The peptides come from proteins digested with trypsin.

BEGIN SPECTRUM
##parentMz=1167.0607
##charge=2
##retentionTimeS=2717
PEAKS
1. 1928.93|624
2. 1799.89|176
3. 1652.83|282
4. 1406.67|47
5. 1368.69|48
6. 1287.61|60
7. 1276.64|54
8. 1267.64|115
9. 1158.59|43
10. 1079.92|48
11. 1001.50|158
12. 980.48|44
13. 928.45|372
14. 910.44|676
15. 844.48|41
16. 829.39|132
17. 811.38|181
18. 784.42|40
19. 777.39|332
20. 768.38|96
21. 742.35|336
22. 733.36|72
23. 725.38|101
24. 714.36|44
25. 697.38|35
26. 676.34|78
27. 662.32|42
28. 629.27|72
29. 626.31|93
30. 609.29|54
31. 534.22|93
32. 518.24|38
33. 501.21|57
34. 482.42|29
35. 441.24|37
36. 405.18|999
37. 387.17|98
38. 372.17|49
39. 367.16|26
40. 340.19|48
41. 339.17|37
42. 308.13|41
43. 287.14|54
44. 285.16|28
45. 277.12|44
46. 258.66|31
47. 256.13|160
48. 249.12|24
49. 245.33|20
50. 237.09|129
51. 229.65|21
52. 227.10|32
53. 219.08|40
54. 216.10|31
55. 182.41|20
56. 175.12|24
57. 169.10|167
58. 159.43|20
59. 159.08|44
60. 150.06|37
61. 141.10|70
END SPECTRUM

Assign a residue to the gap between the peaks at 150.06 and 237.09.
The peaks are 87.03 apart, matching serine (S) with residue mass 87.03.

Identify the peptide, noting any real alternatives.
AYHEQLSVPEITNAVFEPASM
Reliability: 99%
Not ruled out: -

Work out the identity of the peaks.
141.10: int(PA-CO)
150.06: y1
169.10: int(PA)
216.10: int(TN)
219.08: y2-H2O
227.10: int(PE)
237.09: y2
249.12: int(FE-CO)
256.13: int(PAS)
277.12: int(FE)
285.16: int(NAV)
287.14: int(TNA)
308.13: y3
340.19: int(PEI)
372.17: b3
387.17: y4-H2O
405.18: y4
441.24: int(PEIT)
501.21: b4
534.22: y5
626.31: int(PEITNA)
629.27: b5
676.34: b12-NH3++
714.36: a6
733.36: b13-NH3++
742.35: b6
768.38: b14-H2O++
777.39: b14++
811.38: b7-H2O
829.39: b7
910.44: b8-H2O
928.45: b8
1267.64: b11
1368.69: b12
1652.83: b15
1799.89: b16
1928.93: b17